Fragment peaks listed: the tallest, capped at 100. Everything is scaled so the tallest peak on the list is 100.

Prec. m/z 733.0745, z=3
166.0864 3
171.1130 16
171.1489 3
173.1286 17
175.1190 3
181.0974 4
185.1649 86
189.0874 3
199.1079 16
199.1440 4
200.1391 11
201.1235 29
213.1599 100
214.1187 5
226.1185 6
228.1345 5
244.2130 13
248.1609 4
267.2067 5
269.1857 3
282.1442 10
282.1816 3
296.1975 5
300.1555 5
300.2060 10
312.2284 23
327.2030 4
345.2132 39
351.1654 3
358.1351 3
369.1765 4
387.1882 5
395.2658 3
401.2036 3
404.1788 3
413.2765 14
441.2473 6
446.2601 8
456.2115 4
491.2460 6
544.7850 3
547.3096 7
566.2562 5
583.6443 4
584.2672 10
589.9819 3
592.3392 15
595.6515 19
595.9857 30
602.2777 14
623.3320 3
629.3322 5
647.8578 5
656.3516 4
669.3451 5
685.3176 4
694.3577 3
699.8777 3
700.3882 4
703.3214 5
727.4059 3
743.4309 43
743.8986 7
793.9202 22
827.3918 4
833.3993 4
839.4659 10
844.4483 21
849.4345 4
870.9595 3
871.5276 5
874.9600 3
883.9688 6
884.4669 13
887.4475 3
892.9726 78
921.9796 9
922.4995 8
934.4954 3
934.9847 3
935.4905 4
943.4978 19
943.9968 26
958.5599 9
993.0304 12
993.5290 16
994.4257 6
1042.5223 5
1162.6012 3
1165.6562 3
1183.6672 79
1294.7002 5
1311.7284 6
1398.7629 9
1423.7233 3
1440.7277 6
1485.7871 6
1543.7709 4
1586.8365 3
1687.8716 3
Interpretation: LVVTPTTSSQPQSKPVTTPTK
Estimated confidence: near certain, 99%
Molecular formula: C96H165N25O33; Theoretical neutral mass: 2196.2002 Da; Explained intensity: 76%; Protein match: LIM zinc finger domain containing protein (EHI_158150, C4M2D4); Residues: 92-112; Protein's organism: Entamoeba histolytica
Assignments: 248.1609: y2+, 345.2132: y3+, 446.2601: y4+, 547.3096: y5+, 743.4309: y7+, 871.5276: y8+, 958.5599: y9+, 1183.6672: y11+, 592.3392: y11++, 1311.7284: y12+, 1398.7629: y13+, 699.8777: y13++, 1485.7871: y14+, 1586.8365: y15+, 793.9202: y15++, 1687.8716: y16+, 844.4483: y16++, 892.9726: y17++, 943.4978: y18++, 629.3322: y18+++, 993.0304: y19++, 213.1599: b2+, 312.2284: b3+, 413.2765: b4+, 327.2030: y3-H2O+, 1165.6562: y11-H2O+, 1294.7002: y12-NH3+, 647.8578: y12-NH3++, 883.9688: y17-H2O++, 884.4669: y17-NH3++, 934.4954: y18-H2O++, 934.9847: y18-NH3++, 395.2658: b4-H2O+, 185.1649: a2+, 727.4059: parent-NH3+++, 171.1130: int(TP-CO), 171.1489: int(VV-CO), 173.1286: int(VT-CO), 181.0974: int(TP-H2O), 189.0874: int(TS), 199.1079: int(TP), 199.1440: int(VV), 201.1235: int(VT), 226.1185: int(QP), 282.1442: int(TPT-H2O), 300.1555: int(TPT), 387.1882: int(PTTS), 401.2036: int(TPTT), 404.1788: int(TSSQ), 441.2473: int(PQSK), 602.2777: int(PTTSSQ), 935.4905: y18-NH3++ isotope, 943.9968: y18++ isotope, 993.5290: y19++ isotope

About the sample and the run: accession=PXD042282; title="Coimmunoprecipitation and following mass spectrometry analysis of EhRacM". The sample material stems from Entamoeba histolytica HM-1:IMSS. Experimental condition: strain: HM-1:IMSS; material: trophozoites; genotype: HA-EhRacM overexpression; treatment: DSP crosslinking; medium: BIS medium; extract: anti-HA co-immunoprecipitation eluate. The protein sample was treated with trypsin for digestion. Instrument = Orbitrap Fusion Lumos.